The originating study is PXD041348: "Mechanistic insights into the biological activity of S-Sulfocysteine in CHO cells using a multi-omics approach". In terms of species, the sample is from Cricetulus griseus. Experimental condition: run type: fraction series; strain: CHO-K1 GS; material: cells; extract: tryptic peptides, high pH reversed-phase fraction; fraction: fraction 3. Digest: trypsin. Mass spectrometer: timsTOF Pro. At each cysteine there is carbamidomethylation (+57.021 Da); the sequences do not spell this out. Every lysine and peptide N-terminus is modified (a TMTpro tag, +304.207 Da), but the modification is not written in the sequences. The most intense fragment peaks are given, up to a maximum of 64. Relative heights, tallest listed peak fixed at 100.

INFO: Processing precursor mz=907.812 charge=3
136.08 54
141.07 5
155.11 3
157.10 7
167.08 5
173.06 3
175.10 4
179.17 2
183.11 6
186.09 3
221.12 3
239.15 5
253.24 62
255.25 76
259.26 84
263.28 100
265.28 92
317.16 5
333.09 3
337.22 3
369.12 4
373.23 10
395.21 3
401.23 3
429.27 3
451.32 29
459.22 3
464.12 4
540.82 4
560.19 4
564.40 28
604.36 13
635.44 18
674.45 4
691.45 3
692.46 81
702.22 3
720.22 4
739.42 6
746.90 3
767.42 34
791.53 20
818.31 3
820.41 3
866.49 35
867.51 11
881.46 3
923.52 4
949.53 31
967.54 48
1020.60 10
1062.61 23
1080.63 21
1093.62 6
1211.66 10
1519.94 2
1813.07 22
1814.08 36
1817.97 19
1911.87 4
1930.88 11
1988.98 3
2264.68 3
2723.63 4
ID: ELGYVTLMCGDGTNDVGALK
Estimated probability: 0.99
Other candidates: none
Mods: only the fixed ones; Elemental formula: C105[13C]14H195N25[15N]4O38S2; Order not shown by the fragments: E1-G3, C9-T13, N14-D15
Peak identities: imm(Y) (136.08) | int CGD (333.09) | y_1 (451.32) | int MCGD (464.12) | y_2 (564.40) | b_3 (604.36) | y_3 (635.44) | y_4-H2O (674.45) | y_4 (692.46) | b_4 (767.42) | y_5 (791.53) | b_5 (866.49) | b_6-H2O (949.53) | b_6 (967.54) | y_7 (1020.60) | b_7-H2O (1062.61) | b_7 (1080.63) | b_8 (1211.66) | b_15 (1930.88)